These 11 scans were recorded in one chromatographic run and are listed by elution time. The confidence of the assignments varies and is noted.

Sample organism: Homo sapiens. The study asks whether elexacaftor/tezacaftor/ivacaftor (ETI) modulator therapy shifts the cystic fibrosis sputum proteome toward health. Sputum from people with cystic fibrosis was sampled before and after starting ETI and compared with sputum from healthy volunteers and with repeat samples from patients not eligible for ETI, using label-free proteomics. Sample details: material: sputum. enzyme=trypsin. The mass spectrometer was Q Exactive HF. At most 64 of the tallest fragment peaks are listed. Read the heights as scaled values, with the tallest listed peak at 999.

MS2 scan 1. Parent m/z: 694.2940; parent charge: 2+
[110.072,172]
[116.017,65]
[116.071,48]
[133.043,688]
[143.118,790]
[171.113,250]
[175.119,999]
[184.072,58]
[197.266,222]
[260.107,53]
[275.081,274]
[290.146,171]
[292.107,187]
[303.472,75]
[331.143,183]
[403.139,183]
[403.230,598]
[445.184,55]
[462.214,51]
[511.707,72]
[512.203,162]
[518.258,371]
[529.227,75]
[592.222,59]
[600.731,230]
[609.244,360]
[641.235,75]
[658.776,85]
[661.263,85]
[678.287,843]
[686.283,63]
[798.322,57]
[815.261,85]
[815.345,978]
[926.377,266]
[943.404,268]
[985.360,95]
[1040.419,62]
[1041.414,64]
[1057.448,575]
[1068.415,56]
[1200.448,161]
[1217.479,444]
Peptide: AVC(cam)NQHC(cam)DIDR
Match confidence: confident, 99%
Alternatives: none
Precursor error: -2.5 ppm
From protein: Mucin-5B (MUC5B, Q9HC84)
Fragment matches:
m/z 110.072: immonium H
m/z 133.043: immonium C(cam)
m/z 143.118: a2
m/z 171.113: b2
m/z 175.119: y1
m/z 260.107: VC(cam) internal
m/z 275.081: C(cam)N internal
m/z 290.146: y2
m/z 331.143: b3
m/z 403.139: C(cam)NQ internal
m/z 403.230: y3
m/z 445.184: b4
m/z 518.258: y4
m/z 529.227: y8(2+)
m/z 600.731: y9-17(2+)
m/z 609.244: y9(2+)
m/z 658.776: y10(2+)
m/z 661.263: y5-17
m/z 678.287: y5
m/z 798.322: y6-17
m/z 815.345: y6
m/z 926.377: y7-17
m/z 943.404: y7
m/z 985.360: b8
m/z 1040.419: y8-17
m/z 1041.414: y8-17 isotope
m/z 1057.448: y8
m/z 1200.448: y9-17
m/z 1217.479: y9

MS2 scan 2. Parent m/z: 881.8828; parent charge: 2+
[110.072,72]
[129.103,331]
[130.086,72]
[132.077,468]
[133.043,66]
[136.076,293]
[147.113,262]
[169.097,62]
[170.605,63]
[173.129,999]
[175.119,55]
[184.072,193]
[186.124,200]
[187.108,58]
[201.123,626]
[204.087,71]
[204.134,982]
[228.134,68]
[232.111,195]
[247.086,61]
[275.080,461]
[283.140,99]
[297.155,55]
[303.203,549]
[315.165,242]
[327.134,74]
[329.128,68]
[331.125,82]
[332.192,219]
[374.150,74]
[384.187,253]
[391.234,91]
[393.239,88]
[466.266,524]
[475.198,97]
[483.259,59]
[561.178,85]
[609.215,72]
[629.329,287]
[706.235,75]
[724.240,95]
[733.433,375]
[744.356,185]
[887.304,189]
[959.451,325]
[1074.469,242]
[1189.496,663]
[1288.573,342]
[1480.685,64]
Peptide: SLNC(cam)VDDSQDYYVGK
Match confidence: confident, 99%
Alternatives: none
Precursor error: -0.3 ppm
From protein: Prostate stem cell antigen (PSCA, O43653)
Fragment matches:
m/z 129.103: y1-18
m/z 130.086: y1-17
m/z 133.043: immonium C(cam)
m/z 136.076: immonium Y
m/z 147.113: y1
m/z 173.129: a2
m/z 186.124: y2-18
m/z 187.108: y2-17
m/z 201.123: b2
m/z 204.134: y2
m/z 228.134: LN internal
m/z 247.086: NC(cam)-28 internal
m/z 275.080: NC(cam) internal
m/z 297.155: b3-18
m/z 303.203: y3
m/z 315.165: b3
m/z 327.134: YY internal
m/z 331.125: DSQ internal
m/z 374.150: NC(cam)V internal
m/z 466.266: y4
m/z 475.198: b4
m/z 629.329: y5
m/z 744.356: y6
m/z 959.451: y8
m/z 1074.469: y9
m/z 1189.496: y10
m/z 1288.573: y11

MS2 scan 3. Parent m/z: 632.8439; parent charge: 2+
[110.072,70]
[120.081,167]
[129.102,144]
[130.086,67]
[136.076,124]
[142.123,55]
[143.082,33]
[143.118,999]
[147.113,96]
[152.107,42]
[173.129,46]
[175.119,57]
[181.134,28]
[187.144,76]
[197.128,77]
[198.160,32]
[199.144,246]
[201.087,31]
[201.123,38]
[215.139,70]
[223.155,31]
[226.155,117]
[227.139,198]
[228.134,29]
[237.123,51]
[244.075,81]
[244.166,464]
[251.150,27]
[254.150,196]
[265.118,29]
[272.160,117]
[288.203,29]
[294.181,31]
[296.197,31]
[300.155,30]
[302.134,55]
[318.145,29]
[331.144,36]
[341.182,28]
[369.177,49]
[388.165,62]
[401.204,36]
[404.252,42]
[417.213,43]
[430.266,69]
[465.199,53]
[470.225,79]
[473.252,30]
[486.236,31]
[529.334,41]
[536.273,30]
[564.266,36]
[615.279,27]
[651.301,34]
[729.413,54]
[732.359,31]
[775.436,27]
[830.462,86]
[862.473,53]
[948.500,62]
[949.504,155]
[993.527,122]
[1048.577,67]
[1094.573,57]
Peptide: (cam)-LTYTAEVSVPK
Match confidence: fairly confident, 90%
Alternatives: none
Precursor error: +1.7 ppm
From protein: Leukotriene A-4 hydrolase (LTA4H, P09960)
Fragment matches:
m/z 129.102: y1-18
m/z 130.086: y1-17
m/z 136.076: immonium Y
m/z 143.118: a1
m/z 147.113: y1
m/z 197.128: VP internal
m/z 201.087: AE internal
m/z 226.155: y2-18
m/z 227.139: y2-17
m/z 237.123: TY-28 internal
m/z 244.166: y2
m/z 254.150: b2-18
m/z 265.118: TY internal
m/z 272.160: b2
m/z 300.155: AEV internal
m/z 302.134: TAE internal
m/z 401.204: TAEV internal
m/z 417.213: b3-18
m/z 430.266: y4
m/z 465.199: YTAE internal
m/z 529.334: y5
m/z 536.273: b4
m/z 729.413: y7
m/z 830.462: y8
m/z 993.527: y9
m/z 1094.573: y10

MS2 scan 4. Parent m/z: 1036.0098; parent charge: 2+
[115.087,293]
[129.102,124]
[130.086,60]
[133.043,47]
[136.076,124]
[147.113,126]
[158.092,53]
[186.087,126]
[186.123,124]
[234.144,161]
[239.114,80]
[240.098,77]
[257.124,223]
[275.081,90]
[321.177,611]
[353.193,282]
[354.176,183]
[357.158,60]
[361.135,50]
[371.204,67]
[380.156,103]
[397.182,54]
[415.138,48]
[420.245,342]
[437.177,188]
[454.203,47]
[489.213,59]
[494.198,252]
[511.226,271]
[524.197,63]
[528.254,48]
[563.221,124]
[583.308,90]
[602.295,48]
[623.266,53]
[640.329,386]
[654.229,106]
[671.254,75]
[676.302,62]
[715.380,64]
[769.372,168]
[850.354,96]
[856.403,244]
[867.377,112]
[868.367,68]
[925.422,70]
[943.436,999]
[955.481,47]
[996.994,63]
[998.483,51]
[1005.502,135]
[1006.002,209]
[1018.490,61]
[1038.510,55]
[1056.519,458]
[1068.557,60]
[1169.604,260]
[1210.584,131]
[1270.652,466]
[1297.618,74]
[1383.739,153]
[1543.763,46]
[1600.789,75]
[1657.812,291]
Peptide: QGAR(cit)GGC(cam)ITLISSEGYVSSK
Match confidence: confident, 99%
Alternatives: none
Precursor error: -0.1 ppm
From protein: Polymeric immunoglobulin receptor (PIGR, P01833)
Fragment matches:
m/z 129.102: y1-18
m/z 130.086: y1-17
m/z 133.043: immonium C(cam)
m/z 136.076: immonium Y
m/z 147.113: y1
m/z 158.092: a2
m/z 186.087: b2
m/z 234.144: y2
m/z 239.114: b3-18
m/z 240.098: b3-17
m/z 257.124: b3
m/z 275.081: GGC(cam) internal
m/z 321.177: y3
m/z 361.135: SSEG internal
m/z 397.182: b4-17
m/z 420.245: y4
m/z 454.203: b5-17
m/z 511.226: b6-17
m/z 528.254: b6
m/z 583.308: y5
m/z 640.329: y6
m/z 671.254: b7-17
m/z 769.372: y7
m/z 856.403: y8
m/z 925.422: y9-18
m/z 943.436: y9
m/z 1038.510: y10-18
m/z 1056.519: y10
m/z 1169.604: y11
m/z 1270.652: y12
m/z 1383.739: y13
m/z 1543.763: y14
m/z 1600.789: y15
m/z 1657.812: y16

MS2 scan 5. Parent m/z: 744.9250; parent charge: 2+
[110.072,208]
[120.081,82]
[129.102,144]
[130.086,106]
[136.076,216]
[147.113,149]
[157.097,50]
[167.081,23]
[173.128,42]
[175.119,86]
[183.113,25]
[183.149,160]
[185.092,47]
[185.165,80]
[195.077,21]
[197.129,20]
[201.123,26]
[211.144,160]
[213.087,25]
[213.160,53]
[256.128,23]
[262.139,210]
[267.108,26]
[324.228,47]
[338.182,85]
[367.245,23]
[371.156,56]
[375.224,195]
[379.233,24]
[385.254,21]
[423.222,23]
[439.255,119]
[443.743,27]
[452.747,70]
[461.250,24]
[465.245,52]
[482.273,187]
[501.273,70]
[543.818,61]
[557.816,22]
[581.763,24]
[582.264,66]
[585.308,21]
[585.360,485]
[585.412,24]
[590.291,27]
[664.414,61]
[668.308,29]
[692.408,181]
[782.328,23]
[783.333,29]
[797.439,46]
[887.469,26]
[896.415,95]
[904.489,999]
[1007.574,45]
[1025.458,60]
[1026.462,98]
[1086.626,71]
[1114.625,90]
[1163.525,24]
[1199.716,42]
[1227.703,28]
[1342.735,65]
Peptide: PLRDPLPDPLLDK
Match confidence: confident, 99%
Alternatives: none
Precursor error: +0.4 ppm
From protein: Pulmonary surfactant-associated protein B (SFTPB, P07988)
Fragment matches:
m/z 129.102: y1-18
m/z 130.086: y1-17
m/z 147.113: y1
m/z 183.149: a2
m/z 185.092: DP-28 internal
m/z 211.144: b2
m/z 213.087: DP internal
m/z 262.139: y2
m/z 324.228: PLL internal
m/z 367.245: b3
m/z 375.224: y3
m/z 423.222: DPLP internal
m/z 439.255: DPLL internal
m/z 443.743: b8-18(2+)
m/z 452.747: b8(2+)
m/z 465.245: b4-17
m/z 482.273: b4
m/z 501.273: b9(2+)
m/z 557.816: b10(2+)
m/z 585.360: y5
m/z 664.414: a6
m/z 692.408: b6
m/z 797.439: y7
m/z 887.469: b8-17
m/z 904.489: b8
m/z 1007.574: y9
m/z 1086.626: a10
m/z 1114.625: b10
m/z 1199.716: a11
m/z 1227.703: b11
m/z 1342.735: b12

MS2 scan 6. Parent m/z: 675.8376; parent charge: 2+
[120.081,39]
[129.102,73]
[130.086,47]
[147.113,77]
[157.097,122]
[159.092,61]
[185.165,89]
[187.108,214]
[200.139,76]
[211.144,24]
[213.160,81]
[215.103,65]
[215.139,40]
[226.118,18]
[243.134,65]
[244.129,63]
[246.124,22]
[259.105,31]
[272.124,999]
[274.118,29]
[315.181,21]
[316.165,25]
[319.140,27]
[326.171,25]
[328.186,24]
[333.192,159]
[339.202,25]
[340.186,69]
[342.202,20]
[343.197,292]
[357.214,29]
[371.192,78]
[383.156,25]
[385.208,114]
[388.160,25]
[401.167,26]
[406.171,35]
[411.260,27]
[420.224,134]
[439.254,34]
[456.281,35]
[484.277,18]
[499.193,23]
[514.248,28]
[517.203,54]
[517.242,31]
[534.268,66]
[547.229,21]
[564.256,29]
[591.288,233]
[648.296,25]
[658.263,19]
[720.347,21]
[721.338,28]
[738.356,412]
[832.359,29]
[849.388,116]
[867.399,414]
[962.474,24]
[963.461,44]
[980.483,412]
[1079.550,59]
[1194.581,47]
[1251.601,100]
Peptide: VGDVLEFGNSWK
Match confidence: confident, 99%
Alternatives: none
Precursor error: -0.7 ppm
From protein: Mucin-5AC (MUC5AC, P98088)
Fragment matches:
m/z 120.081: immonium F
m/z 129.102: a2
m/z 130.086: y1-17
m/z 147.113: y1
m/z 157.097: b2
m/z 159.092: immonium W
m/z 185.165: VL-28 internal
m/z 187.108: DV-28 internal
m/z 213.160: VL internal
m/z 215.103: DV internal
m/z 215.139: LE-28 internal
m/z 243.134: LE internal
m/z 244.129: a3
m/z 246.124: SW-28 internal
m/z 259.105: GNS internal
m/z 272.124: b3
m/z 274.118: SW internal
m/z 315.181: y2-18
m/z 316.165: y2-17
m/z 319.140: FGN internal
m/z 328.186: DVL internal
m/z 333.192: y2
m/z 342.202: VLE internal
m/z 343.197: a4
m/z 371.192: b4
m/z 385.208: GDVL internal
m/z 388.160: NSW internal
m/z 406.171: FGNS internal
m/z 420.224: y3
m/z 456.281: a5
m/z 484.277: b5
m/z 517.242: y4-17
m/z 534.268: y4
m/z 591.288: y5
m/z 720.347: y6-18
m/z 738.356: y6
m/z 849.388: y7-18
m/z 867.399: y7
m/z 962.474: y8-18
m/z 963.461: y8-17
m/z 980.483: y8
m/z 1079.550: y9
m/z 1194.581: y10
m/z 1251.601: y11

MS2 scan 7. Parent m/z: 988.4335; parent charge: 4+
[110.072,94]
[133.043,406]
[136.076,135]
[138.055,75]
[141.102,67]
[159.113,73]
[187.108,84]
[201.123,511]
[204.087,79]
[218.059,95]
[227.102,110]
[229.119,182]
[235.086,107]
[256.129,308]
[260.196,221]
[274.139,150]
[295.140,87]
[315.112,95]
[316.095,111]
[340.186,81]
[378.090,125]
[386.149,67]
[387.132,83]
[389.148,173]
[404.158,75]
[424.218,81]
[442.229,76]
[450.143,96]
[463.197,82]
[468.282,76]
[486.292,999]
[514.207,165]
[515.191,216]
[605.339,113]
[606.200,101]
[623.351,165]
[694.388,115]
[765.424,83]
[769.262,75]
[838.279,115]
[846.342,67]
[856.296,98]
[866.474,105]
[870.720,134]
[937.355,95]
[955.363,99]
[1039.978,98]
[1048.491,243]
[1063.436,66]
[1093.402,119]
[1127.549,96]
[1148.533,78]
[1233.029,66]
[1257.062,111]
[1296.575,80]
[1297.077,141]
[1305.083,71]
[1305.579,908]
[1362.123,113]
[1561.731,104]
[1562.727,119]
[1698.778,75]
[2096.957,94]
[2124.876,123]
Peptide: DLC(cam)GC(cam)YSVSSVLPGC(cam)AQ(deam)PWNHGETFTC(cam)TAAHPELK
Match confidence: fairly confident, 90%
Alternatives: DLC(cam)GC(cam)YSVSSVLPGC(cam)AQPWN(deam)HGETFTC(cam)TAAHPELK [doubtful, 5%]
The fragments leave the site open.
Precursor error: -3.0 ppm
Fragment matches, assuming the first:
m/z 110.072: immonium H
m/z 133.043: immonium C(cam)
m/z 136.076: immonium Y
m/z 159.113: SV-28 internal
m/z 187.108: SV internal
m/z 201.123: a2
m/z 218.059: C(cam)G internal
m/z 227.102: Q(deam)P internal
m/z 229.119: b2
m/z 256.129: SVS-18 internal
m/z 260.196: y2
m/z 274.139: SVS internal
m/z 315.112: PGC(cam) internal
m/z 340.186: PEL internal
m/z 378.090: C(cam)GC(cam) internal
m/z 386.149: PGC(cam)A internal
m/z 389.148: b3
m/z 404.158: C(cam)TAA internal
m/z 468.282: y4-18
m/z 486.292: y4
m/z 515.191: PGC(cam)AQ(deam) internal
m/z 605.339: y5-18
m/z 606.200: b5
m/z 623.351: y5
m/z 694.388: y6
m/z 765.424: y7
m/z 769.262: b6
m/z 838.279: b7-18
m/z 856.296: b7
m/z 866.474: y8
m/z 870.720: y23(3+)
m/z 937.355: b8-18
m/z 955.363: b8
m/z 1039.978: y18-17(2+)
m/z 1048.491: y18(2+)
m/z 1127.549: y10
m/z 1148.533: y20(2+)
m/z 1257.062: y22(2+)
m/z 1296.575: y23-18(2+)
m/z 1297.077: y23-18(2+) isotope
m/z 1305.579: y23(2+)
m/z 1362.123: y24(2+)
m/z 1561.731: y14
m/z 1562.727: y14 isotope
m/z 1698.778: y15

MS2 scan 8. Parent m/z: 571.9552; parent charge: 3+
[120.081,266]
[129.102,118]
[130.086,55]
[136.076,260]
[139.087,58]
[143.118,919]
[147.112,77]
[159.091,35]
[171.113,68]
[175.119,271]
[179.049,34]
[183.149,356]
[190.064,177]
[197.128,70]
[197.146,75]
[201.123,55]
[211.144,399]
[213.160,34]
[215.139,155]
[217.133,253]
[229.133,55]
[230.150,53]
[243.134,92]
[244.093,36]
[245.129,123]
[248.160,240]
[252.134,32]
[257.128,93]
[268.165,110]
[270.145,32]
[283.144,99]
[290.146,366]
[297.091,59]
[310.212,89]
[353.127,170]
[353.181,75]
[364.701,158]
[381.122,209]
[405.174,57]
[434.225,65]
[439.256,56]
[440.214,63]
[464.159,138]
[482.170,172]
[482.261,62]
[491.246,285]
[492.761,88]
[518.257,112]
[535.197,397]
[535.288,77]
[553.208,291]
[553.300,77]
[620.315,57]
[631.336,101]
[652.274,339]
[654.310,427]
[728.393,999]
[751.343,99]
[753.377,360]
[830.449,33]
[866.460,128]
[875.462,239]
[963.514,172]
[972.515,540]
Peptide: (cam)-C(cam)YTAVVPLVYGGETK
Match confidence: leaning, 75%
Alternatives: none
Fragment matches:
m/z 129.102: y1-18
m/z 130.086: y1-17
m/z 136.076: immonium Y
m/z 147.112: y1
m/z 190.064: a1
m/z 230.150: y2-18
m/z 244.093: GGE internal
m/z 248.160: y2
m/z 310.212: VPL internal
m/z 353.127: a2
m/z 381.122: b2
m/z 434.225: y4
m/z 464.159: b3-18
m/z 482.170: b3
m/z 482.261: y9(2+)
m/z 491.246: y5
m/z 535.197: b4-18
m/z 553.208: b4
m/z 652.274: b5
m/z 654.310: y6
m/z 751.343: b6
m/z 753.377: y7
m/z 866.460: y8
m/z 963.514: y9

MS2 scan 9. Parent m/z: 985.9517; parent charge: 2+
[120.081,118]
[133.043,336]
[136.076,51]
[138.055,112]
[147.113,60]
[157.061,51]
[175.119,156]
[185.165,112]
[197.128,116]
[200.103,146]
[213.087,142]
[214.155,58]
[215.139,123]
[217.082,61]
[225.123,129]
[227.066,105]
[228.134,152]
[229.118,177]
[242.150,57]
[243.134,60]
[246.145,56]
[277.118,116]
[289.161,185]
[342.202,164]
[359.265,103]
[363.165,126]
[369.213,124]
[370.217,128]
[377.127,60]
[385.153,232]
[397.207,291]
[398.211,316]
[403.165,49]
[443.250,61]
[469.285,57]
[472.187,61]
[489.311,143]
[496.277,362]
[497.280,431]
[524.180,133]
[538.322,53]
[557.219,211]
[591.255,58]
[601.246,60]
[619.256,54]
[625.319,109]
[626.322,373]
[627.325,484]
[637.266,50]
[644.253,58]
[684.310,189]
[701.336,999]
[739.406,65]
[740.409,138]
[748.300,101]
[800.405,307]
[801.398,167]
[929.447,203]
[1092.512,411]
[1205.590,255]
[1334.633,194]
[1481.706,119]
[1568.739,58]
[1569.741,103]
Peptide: Q(deam)LC(cam)SFEIYEVPWENR
Match confidence: confident, 99%
Alternatives: none
Precursor error: +0.4 ppm
From protein: Cystatin-SN (CST1, P01037)
Fragment matches:
m/z 120.081: immonium F
m/z 133.043: immonium C(cam)
m/z 136.076: immonium Y
m/z 175.119: y1
m/z 215.139: a2
m/z 225.123: b2-18
m/z 243.134: b2
m/z 289.161: y2
m/z 385.153: b3-18
m/z 403.165: b3
m/z 472.187: b4-18
m/z 524.180: C(cam)SFE internal
m/z 619.256: b5-18
m/z 637.266: b5
m/z 684.310: y5-17
m/z 701.336: y5
m/z 748.300: b6-18
m/z 800.405: y6
m/z 929.447: y7
m/z 1092.512: y8
m/z 1205.590: y9
m/z 1334.633: y10
m/z 1481.706: y11
m/z 1568.739: y12
m/z 1569.741: y12 isotope

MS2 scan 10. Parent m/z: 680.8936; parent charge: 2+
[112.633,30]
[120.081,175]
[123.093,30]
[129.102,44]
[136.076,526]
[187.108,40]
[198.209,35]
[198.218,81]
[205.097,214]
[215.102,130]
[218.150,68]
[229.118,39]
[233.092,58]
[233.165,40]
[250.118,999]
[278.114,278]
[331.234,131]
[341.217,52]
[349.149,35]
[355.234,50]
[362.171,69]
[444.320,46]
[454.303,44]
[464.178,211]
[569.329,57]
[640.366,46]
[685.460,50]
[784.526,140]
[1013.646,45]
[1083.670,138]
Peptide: (cam)-GYADIVQLLLAK
Match confidence: leaning, 65%
Alternatives: none
Fragment matches:
m/z 129.102: y1-18
m/z 136.076: immonium Y
m/z 218.150: y2
m/z 229.118: DI internal
m/z 250.118: a2
m/z 278.114: b2
m/z 331.234: y3
m/z 341.217: IVQ internal
m/z 349.149: b3
m/z 355.234: QLL internal
m/z 444.320: y4
m/z 454.303: IVQL internal
m/z 464.178: b4
m/z 685.460: y6
m/z 784.526: y7
m/z 1083.670: y10

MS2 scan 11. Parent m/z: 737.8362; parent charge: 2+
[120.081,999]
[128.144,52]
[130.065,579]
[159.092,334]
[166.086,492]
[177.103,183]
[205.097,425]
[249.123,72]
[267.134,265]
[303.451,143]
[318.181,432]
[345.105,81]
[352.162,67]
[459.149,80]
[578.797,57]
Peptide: GFIVFNNDDWTF
Match confidence: leaning, 75%
Alternatives: none
Fragment matches:
m/z 120.081: immonium F
m/z 159.092: immonium W
m/z 166.086: y1
m/z 177.103: a2
m/z 205.097: b2
m/z 249.123: y2-18
m/z 267.134: y2
m/z 318.181: b3
m/z 345.105: NDD internal
m/z 459.149: NNDD internal